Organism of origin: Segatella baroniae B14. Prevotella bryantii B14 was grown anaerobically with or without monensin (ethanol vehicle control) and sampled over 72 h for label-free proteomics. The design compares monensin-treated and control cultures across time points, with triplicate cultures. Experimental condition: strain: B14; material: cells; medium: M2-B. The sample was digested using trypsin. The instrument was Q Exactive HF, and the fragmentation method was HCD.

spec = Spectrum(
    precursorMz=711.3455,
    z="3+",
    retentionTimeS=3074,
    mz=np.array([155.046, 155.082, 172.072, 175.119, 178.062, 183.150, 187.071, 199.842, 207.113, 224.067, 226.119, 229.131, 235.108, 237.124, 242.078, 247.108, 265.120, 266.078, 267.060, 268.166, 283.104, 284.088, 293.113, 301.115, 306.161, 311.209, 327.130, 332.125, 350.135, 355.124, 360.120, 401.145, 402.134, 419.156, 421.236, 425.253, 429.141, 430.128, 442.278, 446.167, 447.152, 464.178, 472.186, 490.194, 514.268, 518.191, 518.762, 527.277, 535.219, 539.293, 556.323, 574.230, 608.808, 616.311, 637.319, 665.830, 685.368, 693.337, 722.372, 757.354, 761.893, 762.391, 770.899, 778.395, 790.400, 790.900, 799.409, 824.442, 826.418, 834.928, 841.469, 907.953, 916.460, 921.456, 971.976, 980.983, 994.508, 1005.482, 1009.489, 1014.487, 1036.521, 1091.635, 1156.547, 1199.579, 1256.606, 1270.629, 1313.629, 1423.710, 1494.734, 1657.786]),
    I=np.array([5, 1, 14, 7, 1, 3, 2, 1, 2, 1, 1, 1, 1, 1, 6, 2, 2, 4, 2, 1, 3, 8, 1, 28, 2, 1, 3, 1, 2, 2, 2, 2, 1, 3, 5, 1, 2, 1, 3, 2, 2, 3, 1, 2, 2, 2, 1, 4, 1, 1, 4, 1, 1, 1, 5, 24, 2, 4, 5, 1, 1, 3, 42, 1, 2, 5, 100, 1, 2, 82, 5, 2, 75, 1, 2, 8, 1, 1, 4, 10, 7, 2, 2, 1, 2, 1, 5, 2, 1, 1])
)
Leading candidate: NGEYAGPIGGYPDRENPVAR
Chance of being right: 0.99
Formula: C92H138N28O31
Calculated mass: 2131.0083 Da
Share of listed intensity explained: 87%
Protein: TonB-dependent outer membrane receptor (PBR_2400, D8DUK7)
Position in protein: 404-423
Order taken from the database: P12-D13, P17-A19
Peak labels: 799.409 y_15++; 834.928 y_16++; 916.460 y_17++; 770.899 y_14++; 301.115 b_3; 665.830 y_12++; 172.072 b_2; 980.983 y_18++; 284.088 b_3-NH3; 175.119 y_1; 1036.521 y_9-NH3; 790.900 y_15-NH3++; 637.319 y_11++; 421.236 y_7++; 155.046 b_2-NH3; 722.372 y_13++; 841.469 y_7; 1313.629 y_12-NH3; 556.323 y_5; 527.277 y_9++; 1009.489 y_19++; 283.104 b_3-H2O; 762.391 y_14-NH3++; 442.278 y_4; 464.178 b_4; 790.400 y_15-H2O++; 350.135 int GEY; 447.152 b_4-NH3; 446.167 b_4-H2O; 518.191 b_5-NH3; 826.418 y_16-NH3++; 1256.606 y_11-NH3; 187.071 int GE; 685.368 y_6; 265.120 int EY-CO; 907.953 y_17-NH3++; 971.976 y_18-H2O++; 207.113 int YA-CO; 235.108 int YA; 293.113 int EY; 1199.579 y_10-NH3; 518.762 y_9-NH3++; 226.119 int AGP; 332.125 int GEY-H2O; 824.442 y_7-NH3; 608.808 y_10++; 539.293 y_5-NH3; 574.230 b_6-H2O; 535.219 b_5; 229.131 y_2-NH3; 155.082 int GP; 268.166 int GPI; 761.893 y_14-H2O++; 425.253 y_4-NH3